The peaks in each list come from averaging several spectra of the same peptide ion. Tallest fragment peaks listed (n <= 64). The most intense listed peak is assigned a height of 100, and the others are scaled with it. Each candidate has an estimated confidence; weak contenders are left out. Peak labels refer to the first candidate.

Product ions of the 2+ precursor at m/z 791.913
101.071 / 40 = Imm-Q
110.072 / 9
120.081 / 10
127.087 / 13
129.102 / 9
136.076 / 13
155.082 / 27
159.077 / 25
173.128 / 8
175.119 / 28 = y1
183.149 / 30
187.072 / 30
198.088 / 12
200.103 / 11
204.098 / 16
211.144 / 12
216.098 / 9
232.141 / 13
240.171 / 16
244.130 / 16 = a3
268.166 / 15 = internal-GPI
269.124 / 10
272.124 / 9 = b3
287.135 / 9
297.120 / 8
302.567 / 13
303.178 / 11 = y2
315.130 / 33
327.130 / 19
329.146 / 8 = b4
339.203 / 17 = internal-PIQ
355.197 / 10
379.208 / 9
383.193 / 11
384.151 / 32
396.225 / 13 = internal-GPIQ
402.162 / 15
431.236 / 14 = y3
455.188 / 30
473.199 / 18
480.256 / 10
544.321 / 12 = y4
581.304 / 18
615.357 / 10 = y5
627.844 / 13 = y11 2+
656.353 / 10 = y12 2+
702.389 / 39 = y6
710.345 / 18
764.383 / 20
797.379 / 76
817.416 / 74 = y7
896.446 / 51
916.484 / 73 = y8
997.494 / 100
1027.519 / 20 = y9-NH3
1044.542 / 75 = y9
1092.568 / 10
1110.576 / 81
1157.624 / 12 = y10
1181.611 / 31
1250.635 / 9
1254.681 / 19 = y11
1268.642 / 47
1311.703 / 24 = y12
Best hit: DGVGPIQVDSALQQR
Certainty: confident, 99%
Modified residues: none
Calculated mass: 1581.8111 Da
Cleavages seen: 12 of 14

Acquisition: The biological material was derived from Escherichia coli. Fragmentation type: HCD.